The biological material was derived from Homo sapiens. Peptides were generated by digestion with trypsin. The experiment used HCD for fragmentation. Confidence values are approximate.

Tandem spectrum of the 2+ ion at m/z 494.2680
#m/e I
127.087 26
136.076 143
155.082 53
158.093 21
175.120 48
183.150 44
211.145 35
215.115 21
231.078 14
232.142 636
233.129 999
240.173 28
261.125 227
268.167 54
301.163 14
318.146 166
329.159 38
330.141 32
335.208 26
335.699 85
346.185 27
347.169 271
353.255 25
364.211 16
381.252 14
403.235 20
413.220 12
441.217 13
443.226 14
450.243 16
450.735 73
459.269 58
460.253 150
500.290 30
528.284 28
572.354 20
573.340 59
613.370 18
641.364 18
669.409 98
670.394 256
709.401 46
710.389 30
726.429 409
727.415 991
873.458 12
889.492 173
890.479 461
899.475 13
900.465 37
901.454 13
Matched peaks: 175.120 = y1 | 232.142 = y2 | 347.169 = y3 | 460.253 = y4 | 573.340 = y5 | 670.394 = y6 | 335.699 = y6++ | 727.415 = y7 | 364.211 = y7++ | 890.479 = y8 | 261.125 = b2 | 318.146 = b3 | 528.284 = b5 | 641.364 = b6 | 158.093 = y1-NH3 | 215.115 = y2-NH3 | 329.159 = y3-H2O | 330.141 = y3-NH3 | 443.226 = y4-NH3 | 710.389 = y7-NH3 | 873.458 = y8-NH3 | 233.129 = a2 | 500.290 = a5 | 613.370 = a6 | 127.087 = int. GP-CO | 155.082 = int. GP | 183.150 = int. PI-CO | 211.145 = int. PI | 268.167 = int. GPI | 381.252 = int. GPII | 136.076 = imm(Y)
Peptide: PYGPIIN[Deamidated]GR (0.99)
Formula: C45H70N12O13
Mass error: +3.0 ppm
Bond coverage: 8 of 8
Protein match: Protein-arginine deiminase type-1 (PADI1, Q9ULC6)
Position in protein: 601-609
Precursor neutral mass: 986.521 Da
Order not shown by the fragments: none